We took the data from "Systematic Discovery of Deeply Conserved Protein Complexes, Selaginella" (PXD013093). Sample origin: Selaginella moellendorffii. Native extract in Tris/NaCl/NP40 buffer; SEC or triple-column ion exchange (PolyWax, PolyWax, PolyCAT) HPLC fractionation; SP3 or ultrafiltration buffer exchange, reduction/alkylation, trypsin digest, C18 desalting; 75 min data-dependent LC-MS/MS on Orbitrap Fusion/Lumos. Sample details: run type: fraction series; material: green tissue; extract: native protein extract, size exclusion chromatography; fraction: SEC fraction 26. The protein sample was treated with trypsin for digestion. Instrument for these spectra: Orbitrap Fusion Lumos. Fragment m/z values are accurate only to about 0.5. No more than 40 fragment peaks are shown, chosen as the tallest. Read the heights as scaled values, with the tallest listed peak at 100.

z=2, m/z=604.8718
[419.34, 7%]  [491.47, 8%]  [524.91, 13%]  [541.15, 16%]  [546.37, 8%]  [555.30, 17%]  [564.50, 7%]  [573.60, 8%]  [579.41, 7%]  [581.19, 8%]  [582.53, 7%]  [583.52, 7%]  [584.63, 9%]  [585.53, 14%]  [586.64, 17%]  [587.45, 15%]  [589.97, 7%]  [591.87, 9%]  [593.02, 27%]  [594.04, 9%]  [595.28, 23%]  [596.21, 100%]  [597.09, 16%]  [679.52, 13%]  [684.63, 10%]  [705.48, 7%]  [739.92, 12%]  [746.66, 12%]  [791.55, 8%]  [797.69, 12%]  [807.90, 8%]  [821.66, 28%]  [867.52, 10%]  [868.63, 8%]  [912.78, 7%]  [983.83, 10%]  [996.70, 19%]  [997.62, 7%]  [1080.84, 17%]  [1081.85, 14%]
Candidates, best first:
#1 KPADLVLTVPR | near certain, 99%
Mods: none; Chemical formula: C55H97N15O15; Precursor error: +0.2 ppm; Intensity explained: 41%; Backbone bonds with an ion: 6 of 10; Neutral mass: 1207.729 Da
Interpreted peaks: y10++ 541.15; y5 585.53; precursor-H2O++ 596.21; y6 684.63; y7 797.69; b8-NH3 821.66; y8 912.78; y9 983.83; y10 1080.84; y10 isotope 1081.85